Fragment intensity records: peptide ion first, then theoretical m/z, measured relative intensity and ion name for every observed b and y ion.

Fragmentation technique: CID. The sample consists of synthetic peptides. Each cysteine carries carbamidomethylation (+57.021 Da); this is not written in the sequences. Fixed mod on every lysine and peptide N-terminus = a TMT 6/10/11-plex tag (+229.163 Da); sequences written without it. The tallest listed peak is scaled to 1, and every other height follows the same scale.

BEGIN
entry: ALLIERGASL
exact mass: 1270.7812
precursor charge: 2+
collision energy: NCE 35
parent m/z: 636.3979
# | mass | INTENSITY | label
1 | 219.134 | 0.070 | y2
2 | 301.207 | 0.400 | b1
3 | 373.214 | 0.010 | y7^2
4 | 414.291 | 0.490 | b2
5 | 463.305 | 0.500 | b6^2
6 | 486.298 | 0.090 | y9^2
7 | 491.816 | 0.120 | b7^2
8 | 503.294 | 0.540 | y5
9 | 527.375 | 1.000 | b3
10 | 570.851 | 0.710 | b9^2
11 | 640.460 | 0.290 | b4
12 | 745.420 | 0.450 | y7
13 | 769.502 | 0.770 | b5
14 | 858.504 | 0.700 | y8
15 | 925.603 | 0.020 | b6
16 | 971.588 | 0.710 | y9
17 | 982.625 | 0.010 | b7
18 | 1053.662 | 0.040 | b8
19 | 1140.694 | 0.010 | b9
END

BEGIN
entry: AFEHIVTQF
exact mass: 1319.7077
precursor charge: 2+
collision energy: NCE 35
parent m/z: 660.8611
# | mass | INTENSITY | label
1 | 294.145 | 0.100 | y2
2 | 301.207 | 0.010 | b1
3 | 357.692 | 0.430 | b4^2
4 | 395.193 | 0.210 | y3
5 | 414.234 | 0.570 | b5^2
6 | 448.276 | 0.020 | b2
7 | 463.768 | 0.600 | b6^2
8 | 494.261 | 0.080 | y4
9 | 514.292 | 0.340 | b7^2
10 | 577.318 | 0.180 | b3
11 | 578.322 | 1.000 | b8^2
12 | 607.345 | 0.040 | y5
13 | 714.377 | 0.290 | b4
14 | 744.404 | 0.040 | y6
15 | 827.461 | 0.580 | b5
16 | 926.530 | 0.980 | b6
17 | 1027.577 | 0.240 | b7
END

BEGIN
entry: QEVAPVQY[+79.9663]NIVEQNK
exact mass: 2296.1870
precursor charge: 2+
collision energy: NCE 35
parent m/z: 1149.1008
# | mass | INTENSITY | label
1 | 358.229 | 0.110 | b1
2 | 376.276 | 0.120 | y1
3 | 487.271 | 0.530 | b2
4 | 490.319 | 0.100 | y2
5 | 586.340 | 0.620 | b3
6 | 618.377 | 0.190 | y3
7 | 657.377 | 0.950 | b4
8 | 658.826 | 0.190 | y8^2
9 | 747.420 | 0.330 | y4
10 | 754.430 | 0.050 | b5
11 | 772.390 | 0.010 | y10^2
12 | 820.916 | 0.040 | y11^2
13 | 846.488 | 0.200 | y5
14 | 853.498 | 0.230 | b6
15 | 856.435 | 0.050 | y12^2
16 | 905.969 | 0.010 | y13^2
17 | 959.572 | 0.100 | y6
18 | 970.490 | 0.020 | y14^2
19 | 981.557 | 0.130 | b7
20 | 1073.615 | 0.170 | y7
21 | 1224.586 | 0.060 | b8
22 | 1316.645 | 0.120 | y8
23 | 1338.629 | 0.070 | b9
24 | 1444.703 | 0.050 | y9
25 | 1451.713 | 0.120 | b10
26 | 1543.772 | 0.140 | y10
27 | 1550.782 | 0.220 | b11
28 | 1640.825 | 1.000 | y11
29 | 1679.824 | 0.140 | b12
30 | 1711.862 | 0.460 | y12
31 | 1807.883 | 0.050 | b13
32 | 1810.930 | 0.110 | y13
33 | 1921.926 | 0.110 | b14
34 | 1939.973 | 0.030 | y14
END

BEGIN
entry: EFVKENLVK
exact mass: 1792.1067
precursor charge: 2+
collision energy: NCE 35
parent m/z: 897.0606
# | mass | INTENSITY | label
1 | 351.739 | 0.010 | y4^2
2 | 359.213 | 0.170 | b1
3 | 376.276 | 0.550 | y1
4 | 475.344 | 0.280 | y2
5 | 481.807 | 0.020 | b4^2
6 | 506.281 | 0.260 | b2
7 | 546.329 | 0.050 | b5^2
8 | 588.428 | 0.190 | y3
9 | 594.889 | 0.110 | y6^2
10 | 603.350 | 0.190 | b6^2
11 | 605.350 | 0.240 | b3
12 | 644.424 | 0.070 | y7^2
13 | 659.892 | 0.300 | b7^2
14 | 702.471 | 0.490 | y4
15 | 709.426 | 0.320 | b8^2
16 | 717.958 | 0.820 | y8^2
17 | 831.514 | 0.310 | y5
18 | 962.608 | 0.320 | b4
19 | 1091.650 | 0.550 | b5
20 | 1188.772 | 0.480 | y6
21 | 1205.693 | 0.330 | b6
22 | 1287.840 | 0.260 | y7
23 | 1318.777 | 0.440 | b7
24 | 1417.846 | 1.000 | b8
25 | 1434.908 | 0.240 | y8
END

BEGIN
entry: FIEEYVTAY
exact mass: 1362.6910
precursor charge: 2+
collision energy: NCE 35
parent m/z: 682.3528
# | mass | INTENSITY | label
1 | 253.118 | 0.200 | y2
2 | 354.166 | 0.400 | y3
3 | 748.408 | 0.200 | b4
4 | 911.471 | 0.400 | b5
5 | 1010.540 | 1.000 | b6
6 | 1111.587 | 0.400 | b7
END

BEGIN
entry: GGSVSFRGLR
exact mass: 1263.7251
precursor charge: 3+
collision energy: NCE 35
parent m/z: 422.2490
# | mass | INTENSITY | label
1 | 175.119 | 0.290 | y1
2 | 251.166 | 0.030 | y4^2
3 | 287.192 | 0.060 | b1
4 | 288.203 | 0.040 | y2
5 | 324.701 | 0.120 | y5^2
6 | 344.213 | 0.100 | b2
7 | 345.224 | 0.450 | y3
8 | 368.217 | 0.060 | y6^2
9 | 417.751 | 0.020 | y7^2
10 | 431.245 | 0.660 | b3
11 | 461.267 | 0.280 | y8^2
12 | 489.272 | 0.190 | b8^2
13 | 489.778 | 0.200 | y9^2
14 | 501.326 | 0.030 | y4
15 | 530.314 | 0.550 | b4
16 | 545.814 | 1.000 | b9^2
17 | 617.346 | 0.310 | b5
18 | 735.426 | 0.020 | y6
19 | 764.414 | 0.040 | b6
END

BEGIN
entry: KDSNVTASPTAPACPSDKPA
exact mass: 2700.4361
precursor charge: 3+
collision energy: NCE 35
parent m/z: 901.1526
# | mass | INTENSITY | label
1 | 351.731 | 0.024 | b2^2
2 | 502.258 | 0.071 | y7^2
3 | 537.776 | 0.024 | y8^2
4 | 544.366 | 0.119 | y3
5 | 586.303 | 0.143 | y9^2
6 | 587.428 | 0.238 | b1
7 | 621.821 | 0.048 | y10^2
8 | 631.361 | 0.571 | b8^2
9 | 672.345 | 0.095 | y11^2
10 | 679.888 | 0.071 | b9^2
11 | 702.455 | 0.048 | b2
12 | 720.871 | 0.428 | y12^2
13 | 730.411 | 0.190 | b10^2
14 | 746.425 | 0.119 | y5
15 | 764.387 | 0.095 | y13^2
16 | 765.930 | 1.000 | b11^2
17 | 789.487 | 0.071 | b3
18 | 799.906 | 0.238 | y14^2
19 | 814.456 | 0.190 | b12^2
20 | 843.477 | 0.833 | y6
21 | 849.975 | 0.428 | b13^2
22 | 929.990 | 0.262 | b14^2
23 | 1000.501 | 0.071 | y18^2
24 | 1002.598 | 0.095 | b5
25 | 1003.508 | 0.119 | y7
26 | 1074.545 | 0.095 | y8
27 | 1079.546 | 0.167 | b17^2
28 | 1103.646 | 0.048 | b6
29 | 1171.598 | 0.667 | y9
30 | 1174.683 | 0.095 | b7
31 | 1242.635 | 0.095 | y10
32 | 1261.715 | 0.143 | b8
33 | 1358.768 | 0.048 | b9
34 | 1440.735 | 0.071 | y12
35 | 1459.816 | 0.095 | b10
36 | 1527.767 | 0.024 | y13
37 | 1530.853 | 0.071 | b11
38 | 1627.906 | 0.024 | b12
END

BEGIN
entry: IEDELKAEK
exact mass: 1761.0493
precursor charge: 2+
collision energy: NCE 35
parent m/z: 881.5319
# | mass | INTENSITY | label
1 | 343.254 | 0.070 | b1
2 | 376.276 | 0.330 | y1
3 | 467.310 | 0.040 | y4^2
4 | 472.297 | 0.070 | b2
5 | 505.318 | 0.110 | y2
6 | 523.852 | 0.040 | y5^2
7 | 576.355 | 0.250 | y3
8 | 587.324 | 0.750 | b3
9 | 588.374 | 1.000 | y6^2
10 | 593.858 | 0.090 | b6^2
11 | 629.376 | 0.020 | b7^2
12 | 645.887 | 0.220 | y7^2
13 | 693.898 | 0.020 | b8^2
14 | 710.408 | 0.260 | y8^2
15 | 716.366 | 0.330 | b4
16 | 829.450 | 0.050 | b5
17 | 1046.697 | 0.160 | y5
18 | 1175.740 | 0.590 | y6
19 | 1186.708 | 0.120 | b6
20 | 1257.745 | 0.140 | b7
21 | 1290.767 | 0.110 | y7
22 | 1386.788 | 0.300 | b8
23 | 1419.810 | 0.120 | y8
END

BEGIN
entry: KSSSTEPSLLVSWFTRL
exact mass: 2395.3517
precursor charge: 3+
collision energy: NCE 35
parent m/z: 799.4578
# | mass | INTENSITY | label
1 | 288.203 | 0.010 | y2
2 | 294.218 | 0.020 | b1^2
3 | 337.734 | 0.010 | b2^2
4 | 381.250 | 0.050 | b3^2
5 | 389.251 | 0.030 | y3
6 | 424.766 | 0.090 | b4^2
7 | 475.290 | 0.130 | b5^2
8 | 536.319 | 0.090 | y4
9 | 539.811 | 0.820 | b6^2
10 | 587.428 | 0.050 | b1
11 | 588.337 | 0.190 | b7^2
12 | 631.853 | 0.550 | b8^2
13 | 659.880 | 0.040 | y11^2
14 | 674.460 | 0.250 | b2
15 | 688.395 | 0.810 | b9^2
16 | 722.398 | 0.180 | y5
17 | 724.401 | 0.040 | y12^2
18 | 744.937 | 1.000 | b10^2
19 | 761.492 | 0.680 | b3
20 | 774.925 | 0.040 | y13^2
21 | 809.430 | 0.460 | y6
22 | 837.988 | 0.170 | b12^2
23 | 848.524 | 0.020 | b4
24 | 905.473 | 0.010 | y16^2
25 | 908.499 | 0.630 | y7
26 | 931.027 | 0.020 | b13^2
27 | 949.572 | 0.050 | b5
28 | 1004.561 | 0.040 | b14^2
29 | 1021.583 | 0.380 | y8
30 | 1055.085 | 0.020 | b15^2
31 | 1078.615 | 0.330 | b6
32 | 1134.667 | 0.080 | y9
33 | 1221.699 | 0.090 | y10
34 | 1262.699 | 0.010 | b8
35 | 1318.752 | 0.470 | y11
36 | 1375.783 | 0.020 | b9
37 | 1447.794 | 0.040 | y12
38 | 1488.867 | 0.010 | b10
39 | 1548.842 | 0.020 | y13
40 | 1635.874 | 0.020 | y14
END

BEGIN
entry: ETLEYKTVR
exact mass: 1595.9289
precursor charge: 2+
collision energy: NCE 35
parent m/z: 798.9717
# | mass | INTENSITY | label
1 | 359.213 | 0.300 | b1
2 | 448.282 | 0.100 | y5^2
3 | 460.260 | 0.300 | b2
4 | 569.345 | 0.200 | y7^2
5 | 573.345 | 0.300 | b3
6 | 611.858 | 0.200 | b6^2
7 | 619.869 | 0.700 | y8^2
8 | 662.382 | 0.300 | b7^2
9 | 702.387 | 1.000 | b4
10 | 711.916 | 0.800 | b8^2
11 | 732.493 | 0.300 | y4
12 | 865.450 | 0.200 | b5
13 | 895.556 | 0.700 | y5
14 | 1024.599 | 0.300 | y6
15 | 1137.683 | 0.300 | y7
16 | 1222.708 | 0.100 | b6
17 | 1238.731 | 0.700 | y8
18 | 1323.756 | 0.200 | b7
19 | 1422.824 | 0.500 | b8
END

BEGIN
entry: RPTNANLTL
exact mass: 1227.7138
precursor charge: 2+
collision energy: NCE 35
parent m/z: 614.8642
# | mass | INTENSITY | label
1 | 233.150 | 0.090 | y2
2 | 346.234 | 0.010 | y3
3 | 349.711 | 0.050 | b4^2
4 | 385.230 | 0.060 | b5^2
5 | 386.271 | 0.110 | b1
6 | 442.251 | 0.820 | b6^2
7 | 460.277 | 0.010 | y4
8 | 483.324 | 0.030 | b2
9 | 498.793 | 0.970 | b7^2
10 | 531.314 | 0.050 | y5
11 | 549.317 | 1.000 | b8^2
12 | 584.372 | 0.120 | b3
13 | 645.357 | 0.020 | y6
14 | 698.415 | 0.040 | b4
15 | 769.452 | 0.060 | b5
16 | 843.457 | 0.080 | y8
17 | 883.495 | 0.210 | b6
18 | 996.579 | 0.220 | b7
19 | 1097.626 | 0.030 | b8
END

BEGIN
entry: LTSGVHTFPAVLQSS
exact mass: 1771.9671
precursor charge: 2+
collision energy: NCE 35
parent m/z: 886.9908
# | mass | INTENSITY | label
1 | 321.140 | 0.010 | y3
2 | 343.254 | 0.150 | b1
3 | 434.225 | 0.030 | y4
4 | 444.302 | 0.090 | b2
5 | 463.269 | 0.080 | b7^2
6 | 531.334 | 0.020 | b3
7 | 533.293 | 0.020 | y5
8 | 536.803 | 0.220 | b8^2
9 | 543.783 | 0.030 | y10^2
10 | 585.329 | 0.140 | b9^2
11 | 588.355 | 0.090 | b4
12 | 593.317 | 0.030 | y11^2
13 | 604.330 | 0.040 | y6
14 | 620.848 | 0.430 | b10^2
15 | 621.828 | 0.040 | y12^2
16 | 665.344 | 0.150 | y13^2
17 | 670.382 | 0.770 | b11^2
18 | 687.424 | 0.210 | b5
19 | 701.383 | 0.410 | y7
20 | 715.867 | 0.080 | y14^2
21 | 726.924 | 0.520 | b12^2
22 | 790.954 | 0.560 | b13^2
23 | 824.483 | 0.350 | b6
24 | 834.470 | 1.000 | b14^2
25 | 848.451 | 0.150 | y8
26 | 925.530 | 0.250 | b7
27 | 949.499 | 0.040 | y9
28 | 1072.599 | 0.620 | b8
29 | 1086.558 | 0.080 | y10
30 | 1169.652 | 0.040 | b9
31 | 1185.626 | 0.020 | y11
32 | 1240.689 | 0.070 | b10
33 | 1242.648 | 0.020 | y12
34 | 1329.680 | 0.060 | y13
35 | 1339.757 | 0.120 | b11
36 | 1430.727 | 0.070 | y14
37 | 1452.841 | 0.050 | b12
END